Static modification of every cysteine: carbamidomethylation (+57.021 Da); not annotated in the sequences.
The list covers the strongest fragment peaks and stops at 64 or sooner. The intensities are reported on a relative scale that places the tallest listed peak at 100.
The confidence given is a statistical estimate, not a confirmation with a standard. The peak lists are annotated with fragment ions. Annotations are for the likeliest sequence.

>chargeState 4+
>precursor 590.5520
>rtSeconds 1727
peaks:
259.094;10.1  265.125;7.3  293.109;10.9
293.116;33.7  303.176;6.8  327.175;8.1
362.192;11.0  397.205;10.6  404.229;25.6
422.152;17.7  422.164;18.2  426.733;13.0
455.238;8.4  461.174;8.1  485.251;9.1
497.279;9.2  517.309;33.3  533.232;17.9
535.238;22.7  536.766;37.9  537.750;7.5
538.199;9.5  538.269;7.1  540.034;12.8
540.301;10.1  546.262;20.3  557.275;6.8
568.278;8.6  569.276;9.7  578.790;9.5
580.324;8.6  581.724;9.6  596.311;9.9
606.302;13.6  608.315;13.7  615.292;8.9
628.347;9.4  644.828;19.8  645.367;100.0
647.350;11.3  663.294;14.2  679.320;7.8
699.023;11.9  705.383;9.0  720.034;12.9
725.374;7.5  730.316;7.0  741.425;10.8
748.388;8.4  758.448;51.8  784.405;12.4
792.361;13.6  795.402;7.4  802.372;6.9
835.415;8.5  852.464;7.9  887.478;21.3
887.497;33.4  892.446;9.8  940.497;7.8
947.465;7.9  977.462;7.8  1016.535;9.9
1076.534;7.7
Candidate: not identified

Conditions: Peptides were produced with trypsin as the protease. Acquisition was done on Q Exactive.